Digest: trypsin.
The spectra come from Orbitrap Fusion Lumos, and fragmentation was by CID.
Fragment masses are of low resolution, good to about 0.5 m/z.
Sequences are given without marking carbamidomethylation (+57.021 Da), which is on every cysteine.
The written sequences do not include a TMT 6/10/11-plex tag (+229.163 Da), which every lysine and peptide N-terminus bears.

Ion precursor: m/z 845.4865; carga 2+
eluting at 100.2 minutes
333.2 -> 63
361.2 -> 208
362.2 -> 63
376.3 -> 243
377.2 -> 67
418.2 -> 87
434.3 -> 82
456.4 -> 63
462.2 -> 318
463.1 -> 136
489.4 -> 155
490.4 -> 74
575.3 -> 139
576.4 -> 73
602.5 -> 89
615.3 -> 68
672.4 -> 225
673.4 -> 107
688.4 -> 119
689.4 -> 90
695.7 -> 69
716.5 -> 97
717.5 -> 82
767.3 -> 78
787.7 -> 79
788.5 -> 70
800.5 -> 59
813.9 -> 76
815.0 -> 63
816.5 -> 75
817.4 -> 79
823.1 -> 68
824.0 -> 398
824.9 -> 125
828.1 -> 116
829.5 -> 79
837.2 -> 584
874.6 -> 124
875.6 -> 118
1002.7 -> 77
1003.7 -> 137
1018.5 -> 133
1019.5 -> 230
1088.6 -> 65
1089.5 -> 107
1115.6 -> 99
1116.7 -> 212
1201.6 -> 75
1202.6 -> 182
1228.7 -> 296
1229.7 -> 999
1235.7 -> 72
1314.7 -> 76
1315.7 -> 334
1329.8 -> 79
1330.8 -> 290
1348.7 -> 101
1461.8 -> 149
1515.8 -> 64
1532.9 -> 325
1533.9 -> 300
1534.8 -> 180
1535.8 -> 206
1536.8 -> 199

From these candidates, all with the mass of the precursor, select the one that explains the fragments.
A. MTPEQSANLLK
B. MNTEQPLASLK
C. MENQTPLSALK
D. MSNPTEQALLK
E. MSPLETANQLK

Pick A, MTPEQSANLLK. b and y ions with a match: 17 for A, 7 for B, 7 for C, 9 for D and 7 for E.

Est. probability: 0.99
Peak annotations: 333.2 a1 | 361.2 b1 | 362.2 b1+i | 376.3 y1 | 377.2 y1+i | 434.3 a2 | 462.2 b2 | 463.1 b2+i | 489.4 y2 | 602.5 y3 | 688.4 b4 | 716.5 y4 | 787.7 y5 | 816.5 b5 | 874.6 y6 | 1002.7 y7 | 1088.6 b8 | 1201.6 b9 | 1228.7 y9 | 1314.7 b10 | 1329.8 y10